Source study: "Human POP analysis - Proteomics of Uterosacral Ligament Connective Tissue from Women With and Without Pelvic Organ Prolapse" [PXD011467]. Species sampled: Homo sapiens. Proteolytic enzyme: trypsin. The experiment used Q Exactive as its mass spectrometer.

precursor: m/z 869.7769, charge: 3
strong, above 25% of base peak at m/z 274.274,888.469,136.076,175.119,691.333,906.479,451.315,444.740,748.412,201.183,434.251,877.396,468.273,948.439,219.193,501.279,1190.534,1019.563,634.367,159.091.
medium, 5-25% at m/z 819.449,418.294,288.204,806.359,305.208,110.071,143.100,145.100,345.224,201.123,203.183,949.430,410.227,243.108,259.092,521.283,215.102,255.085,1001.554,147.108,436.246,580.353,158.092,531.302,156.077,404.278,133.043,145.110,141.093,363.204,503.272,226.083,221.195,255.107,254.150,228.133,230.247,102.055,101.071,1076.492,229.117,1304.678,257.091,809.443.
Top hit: [iTRAQ8plex]-ESLNASIVDAINQAADC[Carbamidomethyl]WGIR [near certain, 99%]
Elemental formula: C104[13C]7H179N32[15N]O37S; Calculated mass: 2606.3066 Da; Share of listed intensity explained: 49%; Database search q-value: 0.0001; Protein's organism: Homo sapiens; Measured neutral mass: 2606.309 Da
Ions assigned: 101.071 immonium Q | 102.055 immonium E | 133.043 immonium C(cam) | 158.092 y1-NH3 | 159.091 immonium W | 175.119 y1 | 201.123 internal SL | 215.102 internal VD | 228.133 internal LN | 243.108 internal NQ | 288.204 y2 | 345.224 y3 | 434.251 b1 | 503.272 b2-H2O | 521.283 b2 | 531.302 y4 | 634.367 b3 | 691.333 y5 | 748.412 b4 | 806.359 y6 | 819.449 b5 | 877.396 y7 | 888.469 b6-H2O | 906.479 b6 | 948.439 y8 | 1001.554 b7-H2O | 1019.563 b7 | 1076.492 y9 | 1190.534 y10